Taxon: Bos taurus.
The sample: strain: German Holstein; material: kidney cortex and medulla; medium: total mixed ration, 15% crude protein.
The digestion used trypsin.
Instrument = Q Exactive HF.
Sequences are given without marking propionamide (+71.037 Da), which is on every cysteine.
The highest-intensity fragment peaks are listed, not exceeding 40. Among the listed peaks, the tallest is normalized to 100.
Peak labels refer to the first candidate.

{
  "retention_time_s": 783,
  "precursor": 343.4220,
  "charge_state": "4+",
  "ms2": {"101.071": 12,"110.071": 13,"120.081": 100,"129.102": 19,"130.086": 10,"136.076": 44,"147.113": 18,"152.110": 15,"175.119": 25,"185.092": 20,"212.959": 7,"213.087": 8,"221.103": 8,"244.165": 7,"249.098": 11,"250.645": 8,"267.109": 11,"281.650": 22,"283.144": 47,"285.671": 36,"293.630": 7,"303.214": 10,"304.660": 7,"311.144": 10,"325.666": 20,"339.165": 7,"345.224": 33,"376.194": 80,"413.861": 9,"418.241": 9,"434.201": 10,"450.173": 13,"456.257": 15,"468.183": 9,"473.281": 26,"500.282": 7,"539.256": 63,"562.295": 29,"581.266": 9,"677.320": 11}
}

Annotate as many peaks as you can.
| m/z | ion |
|---|---|
| 562.295 | y5 |
| 281.650 | y5^2 |
| 129.102 | y1-H2O |
| 147.113 | y1 |
| 152.110 | y2^2 |
| 110.071 | imm(H) |
| 677.320 | y6 |
| 303.214 | y2 |
| 130.086 | y1-NH3 |
| 418.241 | y3 |
| 581.266 | b5 |
| 339.165 | y6^2 |

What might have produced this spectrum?
#1 IEHSNLDGSDRK (99%)

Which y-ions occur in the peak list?
y1, y2, y3, y5 and y6.

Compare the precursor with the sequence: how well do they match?
Calculation gives m/z 343.4219, hence an error of +0.2 ppm.